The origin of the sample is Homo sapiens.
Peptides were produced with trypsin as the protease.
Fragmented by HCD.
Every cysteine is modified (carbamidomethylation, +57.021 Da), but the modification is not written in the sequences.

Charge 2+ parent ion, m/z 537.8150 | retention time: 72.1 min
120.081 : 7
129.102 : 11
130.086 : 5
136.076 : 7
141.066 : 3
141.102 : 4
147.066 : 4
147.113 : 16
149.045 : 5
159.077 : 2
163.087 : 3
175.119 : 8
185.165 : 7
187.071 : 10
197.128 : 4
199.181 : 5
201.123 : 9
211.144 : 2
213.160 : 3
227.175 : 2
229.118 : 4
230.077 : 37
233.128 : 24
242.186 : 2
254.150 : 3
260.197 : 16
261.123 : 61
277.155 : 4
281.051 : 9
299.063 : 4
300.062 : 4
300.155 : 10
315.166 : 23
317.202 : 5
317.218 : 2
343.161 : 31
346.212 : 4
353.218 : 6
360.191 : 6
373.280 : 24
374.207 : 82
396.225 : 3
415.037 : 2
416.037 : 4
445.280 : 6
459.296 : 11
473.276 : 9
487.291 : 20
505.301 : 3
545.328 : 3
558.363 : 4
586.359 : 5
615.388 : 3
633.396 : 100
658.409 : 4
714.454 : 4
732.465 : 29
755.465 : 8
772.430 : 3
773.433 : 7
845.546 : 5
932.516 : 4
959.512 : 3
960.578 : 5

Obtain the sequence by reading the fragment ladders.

The neutral mass is 1073.615 Da for the 2+ precursor at m/z 537.8150.

y ions, from the C-terminus, starting at water plus a proton (19.018):
y1 147.113: +128.095 = K
y2 260.197: +113.084 = L/I
y3 373.280: +113.083 = L/I
y5 633.396: +260.116 = a gap (could be L/I + M(+15.99), or P + Y, in either order)
y6 732.465: +99.069 = V
y7 845.546: +113.081 = L/I
y8 960.578: +115.032 = D
Between the last y ion and the whole peptide (MH+): 114.04 = maybe N, or G + G

Here is the b series, read from the N-terminus and starting from a proton (1.007):
b2 230.077: +229.070 = a gap (could be D + N, in either order)
b3 343.161: +113.084 = L/I

That gives [114.04]DLV[260.116]LLK; these steps do not settle the rest. I and L are not distinguished.

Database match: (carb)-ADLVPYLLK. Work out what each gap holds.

114.04 = (carb)-A (calculated 114.043)
260.116 = PY (calculated 260.116)
Calculated mass 1073.612 Da; observed 1073.615 Da.

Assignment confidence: confident, 99%
Assigned peaks:
  147.11 y1 +K
  260.20 y2 +L
  373.28 y3 +L
  633.40 y5 +PY
  317.20 y5(2+)
  732.47 y6 +V
  845.55 y7 +L
  960.58 y8 +D
  230.08 b2 +(carb)-AD
  343.16 b3 +L
  129.10 y1-H2O
  130.09 y1-NH3
  242.19 y2-H2O
  315.17 a3
  185.17 int(LV-CO)
  197.13 int(VP)
  199.18 int(LL-CO)
  201.12 int(DL-CO)
  213.16 int(LV)
  227.18 int(LL)
  229.12 int(DL)
  233.13 int(PY-CO)
  261.12 int(PY)
  277.16 int(YL)
  360.19 int(VPY)
  374.21 int(PYL)
  473.28 int(LVPY)
  487.29 int(PYLL)
  136.08 imm(Y)